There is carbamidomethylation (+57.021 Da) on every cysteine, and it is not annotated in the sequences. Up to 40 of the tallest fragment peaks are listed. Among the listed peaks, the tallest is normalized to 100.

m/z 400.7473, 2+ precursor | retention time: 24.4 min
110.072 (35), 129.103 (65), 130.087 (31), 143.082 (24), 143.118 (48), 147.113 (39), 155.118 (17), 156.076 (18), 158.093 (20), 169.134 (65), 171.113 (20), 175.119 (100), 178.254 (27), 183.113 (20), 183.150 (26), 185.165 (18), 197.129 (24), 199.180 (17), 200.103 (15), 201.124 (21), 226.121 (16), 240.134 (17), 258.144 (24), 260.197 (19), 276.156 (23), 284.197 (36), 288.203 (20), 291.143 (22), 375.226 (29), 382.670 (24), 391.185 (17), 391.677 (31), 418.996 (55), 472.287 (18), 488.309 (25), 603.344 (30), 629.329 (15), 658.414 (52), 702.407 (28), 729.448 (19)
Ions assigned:
mz,ion
147.113,y1 +K
276.156,y2 +E
375.226,y3 +V
488.309,y4 +L
658.414,y6 +GL
729.448,y7 +A
143.082,b2 +AA
200.103,b3 +G
129.103,y1-H2O
130.087,y1-NH3
258.144,y2-H2O
284.197,int. GLL
Peptide call: AAGLLVEK
Estimated probability: 0.99
Other possibilities: none
PTMs: none; Chemical formula: C36H65N9O11; Theoretical neutral mass: 799.4804 Da; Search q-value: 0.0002; Protein: Asp/Glu racemase (Moth_0208, Q2RLZ6); Organism: Moorella thermoacetica; Observed mass: 799.480 Da; Stretches of unproven order: none

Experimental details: The sample was obtained from Moorella thermoacetica ATCC 39073. Experimental condition: strain: ATCC 39073. The sample was digested using trypsin. Fragmentation by HCD; spectra measured on Orbitrap Fusion Lumos.